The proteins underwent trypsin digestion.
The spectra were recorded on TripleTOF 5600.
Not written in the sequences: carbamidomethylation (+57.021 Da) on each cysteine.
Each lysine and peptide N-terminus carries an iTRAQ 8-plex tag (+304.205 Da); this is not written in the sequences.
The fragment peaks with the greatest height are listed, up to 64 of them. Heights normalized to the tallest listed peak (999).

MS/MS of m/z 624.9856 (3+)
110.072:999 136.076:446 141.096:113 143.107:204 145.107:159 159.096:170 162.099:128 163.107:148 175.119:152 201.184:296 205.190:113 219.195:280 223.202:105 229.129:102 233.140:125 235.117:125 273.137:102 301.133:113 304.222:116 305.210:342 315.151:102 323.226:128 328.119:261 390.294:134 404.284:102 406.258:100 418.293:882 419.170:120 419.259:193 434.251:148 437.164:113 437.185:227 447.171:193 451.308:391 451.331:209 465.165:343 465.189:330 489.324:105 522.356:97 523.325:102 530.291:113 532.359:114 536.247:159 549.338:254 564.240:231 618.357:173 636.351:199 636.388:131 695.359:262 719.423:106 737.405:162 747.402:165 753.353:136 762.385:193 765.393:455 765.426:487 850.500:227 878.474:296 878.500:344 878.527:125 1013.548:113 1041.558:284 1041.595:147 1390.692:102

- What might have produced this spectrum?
    LMSELYHPDDHVL, highly likely, 95%

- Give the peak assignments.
  110.072 [imm(H)], 136.076 [imm(Y)], 305.210 [tag ion], 390.294 [a1], 418.293 [b1], 549.338 [b2], 564.240 [int(PDDHV)], 618.357 [b3-H2O], 747.402 [b4-H2O], 753.353 [b10 2+], 765.426 [b4], 850.500 [a5], 878.500 [b5], 1041.558 [b6], 1390.692 [b9]